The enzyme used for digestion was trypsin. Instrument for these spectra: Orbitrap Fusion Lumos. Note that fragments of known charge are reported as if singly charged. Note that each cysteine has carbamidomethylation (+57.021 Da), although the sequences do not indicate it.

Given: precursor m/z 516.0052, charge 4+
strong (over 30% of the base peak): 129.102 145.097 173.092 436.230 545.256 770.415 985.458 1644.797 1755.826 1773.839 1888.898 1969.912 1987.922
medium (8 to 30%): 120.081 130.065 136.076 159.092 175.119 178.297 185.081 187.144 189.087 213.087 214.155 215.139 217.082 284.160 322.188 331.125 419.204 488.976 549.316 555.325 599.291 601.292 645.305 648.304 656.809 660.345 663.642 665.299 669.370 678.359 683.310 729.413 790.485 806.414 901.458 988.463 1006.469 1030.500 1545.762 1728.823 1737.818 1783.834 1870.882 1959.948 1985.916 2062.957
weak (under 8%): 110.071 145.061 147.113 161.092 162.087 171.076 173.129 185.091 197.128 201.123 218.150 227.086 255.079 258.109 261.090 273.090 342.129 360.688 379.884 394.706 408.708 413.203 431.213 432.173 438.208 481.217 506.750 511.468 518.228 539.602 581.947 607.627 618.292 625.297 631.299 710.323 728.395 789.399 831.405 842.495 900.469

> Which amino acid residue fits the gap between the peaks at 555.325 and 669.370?
The observed gap, 114.045, agrees with the residue mass of asparagine (N), 114.043.

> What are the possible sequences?
TALDKIEEMEMTNSHLAK (prob. 99%)

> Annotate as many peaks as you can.
110.071 -> imm H, 129.102 -> y(1)-H2O, 145.097 -> a(2), 147.113 -> y(1), 173.092 -> b(2), 201.123 -> y(2)-NH3, 218.150 -> y(2), 322.188 -> internal HLA, 506.750 -> y(9)-H2O++, 555.325 -> y(5), 669.370 -> y(6), 710.323 -> y(12)++, 770.415 -> y(7), 900.469 -> b(8), 901.458 -> y(8), 1030.500 -> y(9), 1888.898 -> y(16), 1959.948 -> y(17)

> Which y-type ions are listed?
y1, y2, y5, y6, y7, y8, y9, y12, y16 and y17.

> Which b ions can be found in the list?
b2 and b8.